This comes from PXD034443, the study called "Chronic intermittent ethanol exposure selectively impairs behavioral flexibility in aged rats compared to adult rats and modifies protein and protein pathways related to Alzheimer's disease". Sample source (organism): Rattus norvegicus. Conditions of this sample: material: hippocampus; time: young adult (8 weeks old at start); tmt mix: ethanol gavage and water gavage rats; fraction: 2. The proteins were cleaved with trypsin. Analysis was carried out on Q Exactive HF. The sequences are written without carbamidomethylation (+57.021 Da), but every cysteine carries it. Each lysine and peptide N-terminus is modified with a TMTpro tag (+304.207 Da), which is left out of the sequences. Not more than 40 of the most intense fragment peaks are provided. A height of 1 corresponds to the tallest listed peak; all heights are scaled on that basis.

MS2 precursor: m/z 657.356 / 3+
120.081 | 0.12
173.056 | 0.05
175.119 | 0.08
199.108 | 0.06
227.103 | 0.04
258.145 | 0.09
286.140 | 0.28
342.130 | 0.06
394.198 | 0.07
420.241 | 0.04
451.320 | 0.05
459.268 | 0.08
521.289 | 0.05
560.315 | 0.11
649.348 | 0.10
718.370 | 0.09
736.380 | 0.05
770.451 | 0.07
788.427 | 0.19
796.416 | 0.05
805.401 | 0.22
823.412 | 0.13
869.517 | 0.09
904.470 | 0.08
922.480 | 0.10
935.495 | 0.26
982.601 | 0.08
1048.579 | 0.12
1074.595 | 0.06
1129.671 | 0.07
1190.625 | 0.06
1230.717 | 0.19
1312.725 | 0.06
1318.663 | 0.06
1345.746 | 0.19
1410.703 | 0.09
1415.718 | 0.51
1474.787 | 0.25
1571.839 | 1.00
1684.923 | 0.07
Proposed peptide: DTQSSVLFDITGQVR
ID confidence: 0.99
PTMs: only the fixed ones | Theoretical neutral mass: 1969.0441 Da | Bonds covered: 11 of 14 | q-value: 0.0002 | Protein match: Major vault protein (Mvp, Q62667) | Protein positions: 68-82 | Taxon: Rattus norvegicus | Stretches of unproven order: D9-I10, G12-V14
Fragment annotation:
175.119	y1
459.268	y4
560.315	y5
788.427	y7
935.495	y8
1048.579	y9
420.241	b1
521.289	b2
649.348	b3
736.380	b4
823.412	b5
922.480	b6
718.370	b4-H2O
805.401	b5-H2O
904.470	b6-H2O
120.081	imm F